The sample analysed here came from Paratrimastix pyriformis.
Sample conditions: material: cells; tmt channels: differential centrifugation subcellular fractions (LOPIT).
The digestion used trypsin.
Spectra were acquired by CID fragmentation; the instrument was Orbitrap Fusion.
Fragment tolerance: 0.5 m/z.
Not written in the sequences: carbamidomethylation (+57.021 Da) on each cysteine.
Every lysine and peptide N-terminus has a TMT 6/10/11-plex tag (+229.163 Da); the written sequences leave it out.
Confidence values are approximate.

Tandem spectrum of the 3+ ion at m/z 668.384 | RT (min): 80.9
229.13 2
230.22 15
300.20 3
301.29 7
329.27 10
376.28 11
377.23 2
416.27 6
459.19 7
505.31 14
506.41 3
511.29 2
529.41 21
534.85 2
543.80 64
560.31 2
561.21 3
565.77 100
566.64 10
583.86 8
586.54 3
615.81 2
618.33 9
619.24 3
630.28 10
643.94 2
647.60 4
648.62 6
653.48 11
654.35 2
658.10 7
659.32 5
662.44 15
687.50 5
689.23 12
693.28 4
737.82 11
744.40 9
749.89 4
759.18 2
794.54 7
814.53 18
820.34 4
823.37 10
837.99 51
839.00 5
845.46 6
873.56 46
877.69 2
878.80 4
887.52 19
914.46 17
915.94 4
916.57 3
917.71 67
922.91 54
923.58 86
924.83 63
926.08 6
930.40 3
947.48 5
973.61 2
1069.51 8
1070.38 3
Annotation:
301.29  a1
329.27  b1
376.28  y1
377.23  y1 M+1
416.27  b2
505.31  y2
506.41  y2 M+1
511.29  b3-H2O
529.41  b3
543.80  b8^2
565.77  y8^2
618.33  y3
619.24  y3 M+1
630.28  b4 or y9^2
662.44  parent-H2O^3
687.50  y10^2
689.23  y4
737.82  y11^2
744.40  b5
749.89  b12^2
794.54  y12^2
814.53  b13^2
820.34  y5
837.99  y13^2
873.56  b6
917.71  y6
930.40  b7
Assignment: VSLTNEGRPMAIEK
Probability correct: 0.99
Not ruled out: none close
Modifications: only the fixed ones; Bond coverage: 13 of 13; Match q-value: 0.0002; Species: Paratrimastix pyriformis; Precursor neutral mass: 2002.130 Da; Order not shown by the fragments: none